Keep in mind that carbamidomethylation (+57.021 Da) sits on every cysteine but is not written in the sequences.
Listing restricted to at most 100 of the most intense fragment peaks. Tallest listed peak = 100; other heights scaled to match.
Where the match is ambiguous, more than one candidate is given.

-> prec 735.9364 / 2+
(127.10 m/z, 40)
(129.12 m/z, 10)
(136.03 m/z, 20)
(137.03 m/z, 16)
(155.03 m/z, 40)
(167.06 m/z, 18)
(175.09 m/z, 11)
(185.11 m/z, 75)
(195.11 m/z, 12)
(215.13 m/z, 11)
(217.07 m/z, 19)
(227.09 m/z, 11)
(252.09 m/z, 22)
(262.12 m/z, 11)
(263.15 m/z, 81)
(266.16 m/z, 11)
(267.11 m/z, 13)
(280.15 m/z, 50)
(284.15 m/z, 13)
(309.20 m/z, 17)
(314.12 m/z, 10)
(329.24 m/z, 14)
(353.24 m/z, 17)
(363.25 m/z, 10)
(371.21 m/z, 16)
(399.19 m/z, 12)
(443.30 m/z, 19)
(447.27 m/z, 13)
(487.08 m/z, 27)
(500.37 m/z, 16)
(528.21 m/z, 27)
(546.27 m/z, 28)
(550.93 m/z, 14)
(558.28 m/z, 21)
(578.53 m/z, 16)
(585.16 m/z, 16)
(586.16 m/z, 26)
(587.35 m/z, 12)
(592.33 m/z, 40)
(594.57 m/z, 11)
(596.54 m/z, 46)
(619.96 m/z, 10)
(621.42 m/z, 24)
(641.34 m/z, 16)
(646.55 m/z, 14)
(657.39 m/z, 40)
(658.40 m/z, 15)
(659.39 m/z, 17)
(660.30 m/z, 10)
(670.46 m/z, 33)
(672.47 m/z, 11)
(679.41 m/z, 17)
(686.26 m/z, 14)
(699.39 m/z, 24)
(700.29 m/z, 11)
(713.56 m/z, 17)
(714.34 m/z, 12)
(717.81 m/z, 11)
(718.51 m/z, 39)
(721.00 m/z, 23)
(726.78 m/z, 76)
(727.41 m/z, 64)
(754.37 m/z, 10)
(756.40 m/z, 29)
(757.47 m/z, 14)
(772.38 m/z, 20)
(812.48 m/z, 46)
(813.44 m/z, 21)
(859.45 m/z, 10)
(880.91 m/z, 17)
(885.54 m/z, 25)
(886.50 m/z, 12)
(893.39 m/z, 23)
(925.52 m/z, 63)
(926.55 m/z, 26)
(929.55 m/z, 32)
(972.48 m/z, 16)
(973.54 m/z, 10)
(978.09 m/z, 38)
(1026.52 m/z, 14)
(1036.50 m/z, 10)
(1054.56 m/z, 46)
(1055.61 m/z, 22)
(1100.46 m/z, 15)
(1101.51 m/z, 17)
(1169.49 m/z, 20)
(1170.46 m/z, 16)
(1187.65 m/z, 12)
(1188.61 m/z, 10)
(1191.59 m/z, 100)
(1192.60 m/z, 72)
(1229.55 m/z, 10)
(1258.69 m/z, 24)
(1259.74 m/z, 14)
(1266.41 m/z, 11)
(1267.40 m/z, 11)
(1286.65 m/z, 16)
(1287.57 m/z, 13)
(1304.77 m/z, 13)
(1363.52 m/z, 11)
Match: LR(+10)HEILLSQSVR(+10)
ID confidence: firm
Molecular formula: C51[13C]12H111N13[15N]8O18
Monoisotopic mass: 1469.8581 Da
Precursor error: +0.1 ppm
Intensity explained: 50%
Cleavages seen: 11 of 11
Source protein: Delta-1-pyrroline-5-carboxylate synthase (ALDH18A1, P54886)
Precursor neutral mass: 1469.858 Da
Stretches of unproven order: none
Fragment ions: 1191.59 y10; 263.15 b2-NH3; 726.78 parent-H2O(2+); 185.11 y1; 1192.60 y10 isotope; 925.52 y8; 280.15 b2; 596.54 y10(2+); 1054.56 y9; 812.48 y7; 546.27 b4; 528.21 b4-H2O; 926.55 y8 isotope; 586.16 y5; 885.54 b7; 699.39 y6; 252.09 a2; 1055.61 y9 isotope; 813.44 y7 isotope; 772.38 b6; 167.06 y1-H2O; 679.41 y11(2+); 659.39 b5; 972.48 b8; 1286.65 b11; 371.21 y3; 641.34 b5-H2O; 284.15 y2; 1287.57 b11 isotope; 267.11 y2-NH3; 587.35 y5 isotope; 1187.65 b10; 886.50 b7 isotope; 399.19 b3-H2O; 266.16 y2-H2O; 700.29 y6 isotope; 262.12 b2-H2O; 1188.61 b10 isotope; 973.54 b8 isotope; 754.37 b6-H2O

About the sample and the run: The specimen is from Homo sapiens. Acquisition instrument: Orbitrap Fusion. Low-resolution MS/MS; allow 0.5 m/z on fragment masses.